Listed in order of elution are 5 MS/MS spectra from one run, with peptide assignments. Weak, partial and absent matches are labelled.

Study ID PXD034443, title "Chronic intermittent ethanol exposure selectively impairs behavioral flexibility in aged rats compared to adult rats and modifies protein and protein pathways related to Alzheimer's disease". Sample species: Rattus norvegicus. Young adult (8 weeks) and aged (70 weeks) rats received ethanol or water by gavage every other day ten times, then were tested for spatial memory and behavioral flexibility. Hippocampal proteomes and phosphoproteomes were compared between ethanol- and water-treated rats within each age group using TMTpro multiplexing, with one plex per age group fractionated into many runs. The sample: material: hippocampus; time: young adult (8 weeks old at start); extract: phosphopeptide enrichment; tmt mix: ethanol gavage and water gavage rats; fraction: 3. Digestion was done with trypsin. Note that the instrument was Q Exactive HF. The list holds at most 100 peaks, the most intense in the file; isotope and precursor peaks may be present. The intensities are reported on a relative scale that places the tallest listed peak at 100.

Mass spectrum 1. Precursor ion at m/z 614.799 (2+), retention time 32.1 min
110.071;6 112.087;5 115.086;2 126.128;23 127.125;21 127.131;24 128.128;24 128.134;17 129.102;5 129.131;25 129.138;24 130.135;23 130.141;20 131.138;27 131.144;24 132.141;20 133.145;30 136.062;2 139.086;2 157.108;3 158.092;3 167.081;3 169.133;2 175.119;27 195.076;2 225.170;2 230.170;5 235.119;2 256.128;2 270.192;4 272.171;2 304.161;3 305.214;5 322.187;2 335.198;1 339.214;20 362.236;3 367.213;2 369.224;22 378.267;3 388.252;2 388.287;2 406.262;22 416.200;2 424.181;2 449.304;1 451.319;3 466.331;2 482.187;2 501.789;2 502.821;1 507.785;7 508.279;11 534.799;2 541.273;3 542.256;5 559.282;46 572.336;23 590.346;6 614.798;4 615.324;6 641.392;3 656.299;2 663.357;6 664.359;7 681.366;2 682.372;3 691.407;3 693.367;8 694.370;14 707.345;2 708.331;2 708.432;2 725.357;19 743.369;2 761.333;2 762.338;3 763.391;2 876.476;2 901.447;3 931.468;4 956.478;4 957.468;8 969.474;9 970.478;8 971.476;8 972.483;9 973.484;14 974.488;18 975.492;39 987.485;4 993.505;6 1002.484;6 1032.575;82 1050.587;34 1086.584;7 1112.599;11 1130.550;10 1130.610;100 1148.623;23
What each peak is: imm R-NH3 = 112.087, reporter = 126.128, reporter = 127.125, reporter = 127.131, reporter = 128.128, reporter = 128.134, reporter = 129.131, reporter = 129.138, reporter = 130.135, reporter = 130.141, reporter = 131.138, reporter = 131.144, reporter = 132.141, reporter = 133.145, y1-H2O = 157.108, y1-NH3 = 158.092, y1 = 175.119, int. PGT = 256.128, y2 = 304.161, intact tag = 305.214, a1 = 378.267, b1 = 406.262, y5-H2O = 541.273, y5-NH3 = 542.256, y5 = 559.282, b3-H3PO4 = 572.336, p(2+) = 614.798, y7-H3PO4 = 725.357
Assignment: [TMTpro]-TPS[Phospho]PGTER
Conf.: 0.75

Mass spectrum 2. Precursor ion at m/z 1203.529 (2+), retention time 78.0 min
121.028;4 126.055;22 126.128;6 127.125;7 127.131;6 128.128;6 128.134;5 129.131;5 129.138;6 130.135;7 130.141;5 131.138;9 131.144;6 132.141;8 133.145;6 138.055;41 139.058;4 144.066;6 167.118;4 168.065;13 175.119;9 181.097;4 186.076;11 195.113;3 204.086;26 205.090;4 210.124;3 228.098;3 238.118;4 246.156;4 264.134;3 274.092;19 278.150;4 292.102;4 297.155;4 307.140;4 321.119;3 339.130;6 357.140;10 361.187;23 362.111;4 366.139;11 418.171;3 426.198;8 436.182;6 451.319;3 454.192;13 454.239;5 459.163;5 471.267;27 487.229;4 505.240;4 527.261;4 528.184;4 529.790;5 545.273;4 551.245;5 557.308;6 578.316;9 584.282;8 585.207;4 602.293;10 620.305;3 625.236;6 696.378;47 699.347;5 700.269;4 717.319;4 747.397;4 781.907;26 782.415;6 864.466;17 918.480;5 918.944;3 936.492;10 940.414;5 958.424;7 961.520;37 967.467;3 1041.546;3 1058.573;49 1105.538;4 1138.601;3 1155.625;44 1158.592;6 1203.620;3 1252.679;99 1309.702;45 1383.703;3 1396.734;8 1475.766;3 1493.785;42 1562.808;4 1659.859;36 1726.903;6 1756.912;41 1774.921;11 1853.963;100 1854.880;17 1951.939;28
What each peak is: reporter = 126.128, reporter = 127.125, reporter = 127.131, reporter = 128.128, reporter = 128.134, reporter = 129.131, reporter = 129.138, reporter = 130.135, reporter = 130.141, reporter = 131.138, reporter = 131.144, reporter = 132.141, reporter = 133.145, int. PP-CO = 167.118, y1 = 175.119, int. PP = 195.113, y2 = 246.156, int. APQ = 297.155, b4-H3PO4 = 357.140, int. PPS[Phospho] = 362.111, b5-H3PO4 = 454.192, y4-NH3 = 454.239, int. PPPS[Phospho] = 459.163, y4 = 471.267, b6-H3PO4 = 551.245, int. PPPPPA = 557.308, y11(2+) = 578.316, y6 = 696.378, y15(2+) = 747.397, y16-H3PO4(2+) = 781.907, y16-H3PO4(2+) iso1 = 782.415, y8 = 864.466, y18-H2O(2+) = 918.944, y9 = 961.520, y19-H2O(2+) = 967.467, y10-NH3 = 1041.546, y10 = 1058.573, y11-NH3 = 1138.601, y11 = 1155.625, y12 = 1252.679, y13 = 1309.702, y14 = 1396.734, y15-H2O = 1475.766, y15 = 1493.785, y16-H3PO4 = 1562.808, y17-H3PO4 = 1659.859, y18-H3PO4 = 1756.912, y19-H3PO4 = 1853.963, y18 = 1854.880, y19 = 1951.939
Assignment: [Acetyl]-SSGT[Phospho]PPPS[Phospho]PSGPPPPPAPQPQAR
Conf.: 0.65
Lower-ranked matches: [Acetyl]-SS[Phospho]GTPPPS[Phospho]PSGPPPPPAPQPQAR (confidence 0.15); [Acetyl]-S[Phospho]SGTPPPS[Phospho]PSGPPPPPAPQPQAR (confidence 0.15)
Protein: Wolframin ER transmembrane glycoprotein (Wfs1, E9PT53)

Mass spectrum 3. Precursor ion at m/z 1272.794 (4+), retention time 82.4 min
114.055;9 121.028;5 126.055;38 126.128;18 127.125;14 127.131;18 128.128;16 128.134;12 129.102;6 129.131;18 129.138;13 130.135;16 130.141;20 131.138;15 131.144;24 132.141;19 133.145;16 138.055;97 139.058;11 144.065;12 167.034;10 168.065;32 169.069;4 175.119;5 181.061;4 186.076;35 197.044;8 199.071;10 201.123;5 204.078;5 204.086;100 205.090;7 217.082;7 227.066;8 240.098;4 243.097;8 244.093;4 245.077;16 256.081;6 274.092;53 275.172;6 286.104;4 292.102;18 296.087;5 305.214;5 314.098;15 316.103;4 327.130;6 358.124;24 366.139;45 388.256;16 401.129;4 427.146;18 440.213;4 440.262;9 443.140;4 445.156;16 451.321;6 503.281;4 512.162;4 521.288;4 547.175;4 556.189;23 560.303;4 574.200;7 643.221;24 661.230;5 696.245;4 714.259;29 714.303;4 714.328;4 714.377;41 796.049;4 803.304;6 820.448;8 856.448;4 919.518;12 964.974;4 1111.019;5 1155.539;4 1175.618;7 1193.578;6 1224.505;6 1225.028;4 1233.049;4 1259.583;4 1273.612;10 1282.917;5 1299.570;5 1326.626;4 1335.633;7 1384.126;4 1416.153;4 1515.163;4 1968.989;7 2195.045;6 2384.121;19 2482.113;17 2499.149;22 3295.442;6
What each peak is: no assignments
Assignment: no peptide assigned

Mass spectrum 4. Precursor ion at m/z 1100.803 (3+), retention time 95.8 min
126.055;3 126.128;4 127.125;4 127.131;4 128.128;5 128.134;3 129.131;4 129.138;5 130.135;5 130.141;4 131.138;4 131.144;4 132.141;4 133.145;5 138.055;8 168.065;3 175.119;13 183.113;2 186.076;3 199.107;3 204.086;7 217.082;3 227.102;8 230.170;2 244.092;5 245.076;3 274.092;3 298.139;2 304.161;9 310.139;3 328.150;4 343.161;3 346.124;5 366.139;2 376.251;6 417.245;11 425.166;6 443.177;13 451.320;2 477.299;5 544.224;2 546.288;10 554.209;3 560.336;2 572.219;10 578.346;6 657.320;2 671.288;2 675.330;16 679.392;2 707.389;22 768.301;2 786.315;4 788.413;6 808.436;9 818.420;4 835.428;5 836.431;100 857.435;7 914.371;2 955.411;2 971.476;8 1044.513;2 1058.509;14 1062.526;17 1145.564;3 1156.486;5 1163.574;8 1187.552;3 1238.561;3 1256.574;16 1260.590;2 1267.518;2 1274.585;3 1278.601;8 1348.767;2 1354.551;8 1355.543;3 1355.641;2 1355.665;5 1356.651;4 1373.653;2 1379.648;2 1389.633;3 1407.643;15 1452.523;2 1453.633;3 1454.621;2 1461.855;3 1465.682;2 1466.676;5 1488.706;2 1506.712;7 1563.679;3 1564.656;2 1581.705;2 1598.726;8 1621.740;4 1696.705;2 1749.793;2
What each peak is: reporter = 126.128, reporter = 127.125, reporter = 127.131, reporter = 128.128, reporter = 128.134, reporter = 129.131, reporter = 129.138, reporter = 130.135, reporter = 130.141, reporter = 131.138, reporter = 131.144, reporter = 132.141, reporter = 133.145, y1 = 175.119, int. EP-CO = 199.107, int. TD = 217.082, int. EP = 227.102, int. DQ = 244.092, int. DE = 245.076, y2 = 304.161, int. PET-H2O = 310.139, int. PET = 328.150, int. VDQ = 343.161, int. ETD = 346.124, b1 = 376.251, y3 = 417.245, int. PETD = 443.177, b2 = 477.299, y4 = 546.288, b3-H2O = 560.336, int. PETDE = 572.219, b3 = 578.346, y5-H2O = 657.320, int. PETDEV = 671.288, y5 = 675.330, a4 = 679.392, b4 = 707.389, y6 = 788.413, a5 = 808.436, b5-H2O = 818.420, b5 = 836.431, y7-H3PO4 = 857.435, y7 = 955.411, y8-H3PO4 = 971.476, b7-H2O = 1044.513, y9-H3PO4 = 1058.509, b7 = 1062.526, b8-H2O = 1145.564, y9 = 1156.486, b8 = 1163.574, y10-H3PO4 = 1187.552, b9-H2O = 1260.590, y10-H2O = 1267.518, b9 = 1278.601, y11-H3PO4 = 1354.551, a10 = 1379.648, b10-H2O = 1389.633, b10 = 1407.643, y11 = 1452.523, b11-H2O = 1488.706, b11 = 1506.712, b12 = 1621.740, y14-H3PO4 = 1696.705, b13 = 1749.793
Assignment: [TMTpro]-ATTEEPETDEVDQVS[Phospho]ESNS[Phospho]IEELER
Conf.: 0.99
Matched intensity: 79%
Protein: STE20-like serine/threonine-protein kinase (Slk, O08815)
Stretches of unproven order: P6-E7, S15-E16, S17-N18

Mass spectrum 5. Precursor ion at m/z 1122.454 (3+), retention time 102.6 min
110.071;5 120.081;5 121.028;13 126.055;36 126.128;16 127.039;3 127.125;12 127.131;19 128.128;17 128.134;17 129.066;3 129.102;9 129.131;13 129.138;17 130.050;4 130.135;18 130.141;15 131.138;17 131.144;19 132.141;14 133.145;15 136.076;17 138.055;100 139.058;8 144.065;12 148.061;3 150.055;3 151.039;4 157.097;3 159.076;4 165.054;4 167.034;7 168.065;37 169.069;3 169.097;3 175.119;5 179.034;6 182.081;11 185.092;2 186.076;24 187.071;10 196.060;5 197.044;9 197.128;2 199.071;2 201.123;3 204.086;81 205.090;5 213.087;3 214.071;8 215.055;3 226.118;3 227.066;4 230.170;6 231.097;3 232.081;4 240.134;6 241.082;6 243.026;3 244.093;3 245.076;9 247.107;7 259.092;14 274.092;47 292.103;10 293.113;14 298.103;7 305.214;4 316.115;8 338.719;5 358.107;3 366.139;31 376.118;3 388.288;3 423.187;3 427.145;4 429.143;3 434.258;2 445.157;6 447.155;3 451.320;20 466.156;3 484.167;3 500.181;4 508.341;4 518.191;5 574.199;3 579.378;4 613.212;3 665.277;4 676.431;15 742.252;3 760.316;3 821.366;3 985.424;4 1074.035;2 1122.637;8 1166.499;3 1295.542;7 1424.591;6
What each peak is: no assignments
Assignment: no reliable match